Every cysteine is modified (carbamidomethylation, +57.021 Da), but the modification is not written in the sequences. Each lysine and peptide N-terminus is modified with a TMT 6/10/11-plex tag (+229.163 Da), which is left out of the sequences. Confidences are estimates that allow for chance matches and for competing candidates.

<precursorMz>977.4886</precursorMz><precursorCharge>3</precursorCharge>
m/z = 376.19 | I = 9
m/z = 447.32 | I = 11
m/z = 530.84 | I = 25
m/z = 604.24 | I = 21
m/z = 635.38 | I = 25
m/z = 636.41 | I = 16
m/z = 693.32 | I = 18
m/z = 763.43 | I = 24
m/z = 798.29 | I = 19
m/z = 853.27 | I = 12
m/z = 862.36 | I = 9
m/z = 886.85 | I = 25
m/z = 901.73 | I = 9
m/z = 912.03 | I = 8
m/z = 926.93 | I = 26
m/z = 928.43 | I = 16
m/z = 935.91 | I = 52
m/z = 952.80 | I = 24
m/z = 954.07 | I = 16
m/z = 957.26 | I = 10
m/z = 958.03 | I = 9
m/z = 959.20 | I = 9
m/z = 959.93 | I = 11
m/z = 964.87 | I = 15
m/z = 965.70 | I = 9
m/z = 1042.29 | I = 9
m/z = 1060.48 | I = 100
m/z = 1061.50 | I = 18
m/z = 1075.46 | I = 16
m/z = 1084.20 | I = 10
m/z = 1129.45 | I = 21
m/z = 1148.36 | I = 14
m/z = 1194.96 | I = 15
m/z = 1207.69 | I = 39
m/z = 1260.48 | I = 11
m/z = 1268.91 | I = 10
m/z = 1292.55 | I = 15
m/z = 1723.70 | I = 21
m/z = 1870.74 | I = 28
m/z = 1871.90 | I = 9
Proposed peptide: T[Phospho]PQGPPEIYSDTQFPSLQSTAK
P(correct): 0.99
Modifications: phosphorylation on T1; Molecular formula: C122[13C]8H203N28[15N]2O44P; Monoisotopic mass: 2929.4516 Da; Mass error: -2.6 ppm; Bond coverage: 11 of 21; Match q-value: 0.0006; Source protein: Protein CDV3 homolog (CDV3, Q9UKY7); Position in protein: 182-203; Taxon: Homo sapiens; Precursor neutral mass: 2929.444 Da
Ion assignments:
m/z = 376.19 | I = 9 | ion = y1
m/z = 447.32 | I = 11 | ion = y2
m/z = 530.84 | I = 25 | ion = y8 2+
m/z = 604.24 | I = 21 | ion = y9 2+
m/z = 635.38 | I = 25 | ion = y4
m/z = 636.41 | I = 16 | ion = ?
m/z = 693.32 | I = 18 | ion = b4
m/z = 763.43 | I = 24 | ion = y5
m/z = 798.29 | I = 19 | ion = b12 2+
m/z = 853.27 | I = 12 | ion = b13-H2O 2+
m/z = 862.36 | I = 9 | ion = b13 2+
m/z = 886.85 | I = 25 | ion = b14-H3PO4 2+
m/z = 901.73 | I = 9 | ion = y14 2+
m/z = 912.03 | I = 8 | ion = ?
m/z = 926.93 | I = 26 | ion = b14-H2O 2+
m/z = 928.43 | I = 16 | ion = ?
m/z = 935.91 | I = 52 | ion = b14 2+
m/z = 952.80 | I = 24 | ion = ?
m/z = 954.07 | I = 16 | ion = ?
m/z = 957.26 | I = 10 | ion = ?
m/z = 958.03 | I = 9 | ion = ?
m/z = 959.20 | I = 9 | ion = ?
m/z = 959.93 | I = 11 | ion = ?
m/z = 964.87 | I = 15 | ion = ?
m/z = 965.70 | I = 9 | ion = ?
m/z = 1042.29 | I = 9 | ion = ?
m/z = 1060.48 | I = 100 | ion = y8
m/z = 1061.50 | I = 18 | ion = y8 iso1
m/z = 1075.46 | I = 16 | ion = b17-H2O 2+
m/z = 1084.20 | I = 10 | ion = ?
m/z = 1129.45 | I = 21 | ion = b8
m/z = 1148.36 | I = 14 | ion = y19 2+ or b18 2+
m/z = 1194.96 | I = 15 | ion = ?
m/z = 1207.69 | I = 39 | ion = y9
m/z = 1260.48 | I = 11 | ion = y21 2+
m/z = 1268.91 | I = 10 | ion = ?
m/z = 1292.55 | I = 15 | ion = b9
m/z = 1723.70 | I = 21 | ion = b13
m/z = 1870.74 | I = 28 | ion = b14
m/z = 1871.90 | I = 9 | ion = b14 iso1

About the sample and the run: The biological source of the sample is Homo sapiens. Experimental condition: strain: HEK293T; material: cells; extract: phosphopeptide enrichment (Fe-NTA); fraction: 6. The digest was prepared with trypsin. The peptide ions were fragmented by CID; the mass spectrometer was Orbitrap Fusion Lumos. Fragment masses are of low resolution, good to about 0.5 m/z.